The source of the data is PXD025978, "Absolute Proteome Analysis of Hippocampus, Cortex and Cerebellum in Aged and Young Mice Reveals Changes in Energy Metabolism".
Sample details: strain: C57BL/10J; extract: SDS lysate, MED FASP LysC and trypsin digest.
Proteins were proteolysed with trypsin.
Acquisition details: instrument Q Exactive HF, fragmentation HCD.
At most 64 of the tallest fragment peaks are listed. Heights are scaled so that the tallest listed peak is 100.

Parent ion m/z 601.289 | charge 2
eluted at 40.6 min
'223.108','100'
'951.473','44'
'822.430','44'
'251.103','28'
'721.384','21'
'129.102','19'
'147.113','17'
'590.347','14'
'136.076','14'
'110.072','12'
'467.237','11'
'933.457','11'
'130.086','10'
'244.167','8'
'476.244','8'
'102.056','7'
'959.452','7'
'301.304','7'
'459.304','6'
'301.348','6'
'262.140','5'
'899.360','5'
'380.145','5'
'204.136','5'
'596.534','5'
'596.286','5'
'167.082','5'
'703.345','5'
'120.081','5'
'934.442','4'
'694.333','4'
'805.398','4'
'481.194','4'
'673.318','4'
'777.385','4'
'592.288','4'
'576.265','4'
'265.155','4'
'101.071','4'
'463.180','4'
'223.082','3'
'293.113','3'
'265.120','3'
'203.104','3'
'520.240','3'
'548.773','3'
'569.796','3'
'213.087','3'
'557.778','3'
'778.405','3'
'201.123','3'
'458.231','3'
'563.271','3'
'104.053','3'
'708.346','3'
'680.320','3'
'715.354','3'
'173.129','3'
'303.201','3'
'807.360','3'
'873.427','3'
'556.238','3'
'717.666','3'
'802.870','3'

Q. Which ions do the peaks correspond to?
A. {"147.113": "y1", "204.136": "y2", "303.201": "y3", "459.304": "y4", "590.347": "y5", "721.384": "y6", "822.430": "y7", "951.473": "y8", "476.244": "y8++", "557.778": "y9++", "251.103": "b2", "380.145": "b3", "481.194": "b4", "899.360": "b7", "129.102": "y1-H2O", "130.086": "y1-NH3", "805.398": "y7-NH3", "933.457": "y8-H2O", "934.442": "y8-NH3", "467.237": "y8-H2O++", "548.773": "y9-H2O++", "463.180": "b4-H2O", "223.108": "a2", "592.288": "parent-H2O++", "265.120": "int YE-CO", "293.113": "int YE", "520.240": "int TMMR", "102.056": "imm(E)", "104.053": "imm(M)", "136.076": "imm(Y)"}

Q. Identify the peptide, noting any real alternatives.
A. {"SYETMMRVGK": "confident"}